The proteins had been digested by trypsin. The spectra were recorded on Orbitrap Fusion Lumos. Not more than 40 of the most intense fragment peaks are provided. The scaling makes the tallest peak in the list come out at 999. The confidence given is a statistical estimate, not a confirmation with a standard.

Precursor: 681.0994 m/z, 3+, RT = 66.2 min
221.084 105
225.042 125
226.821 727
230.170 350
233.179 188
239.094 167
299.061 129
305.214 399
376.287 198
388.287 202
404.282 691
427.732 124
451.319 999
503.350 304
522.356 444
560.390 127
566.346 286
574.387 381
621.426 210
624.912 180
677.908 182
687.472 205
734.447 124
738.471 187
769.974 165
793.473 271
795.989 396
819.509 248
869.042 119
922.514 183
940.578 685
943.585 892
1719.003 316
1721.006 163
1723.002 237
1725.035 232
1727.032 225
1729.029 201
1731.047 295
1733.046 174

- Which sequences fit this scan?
  (tmtpro)-VVALK(tmtpro)ENIDK(tmtpro) 99%

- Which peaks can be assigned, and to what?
    451.319 y1
  566.346 y2
  793.473 y4
  922.514 y5
  677.908 y6²⁺
  734.447 y7²⁺
  769.974 y8²⁺
  819.509 y9²⁺
  404.282 b1
  503.350 b2
  574.387 b3
  687.472 b4
  560.390 b5²⁺
  624.912 b6²⁺
  738.471 b8²⁺
  795.989 b9²⁺
  376.287 a1
  305.214 cleaved tag

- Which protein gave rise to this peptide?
  Acetyl-coenzyme A synthetase (acsA, Q6MNF1), residues 194 to 203.

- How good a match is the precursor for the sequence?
  Using the theoretical m/z of 681.0994, one obtains an error of 0.0 ppm.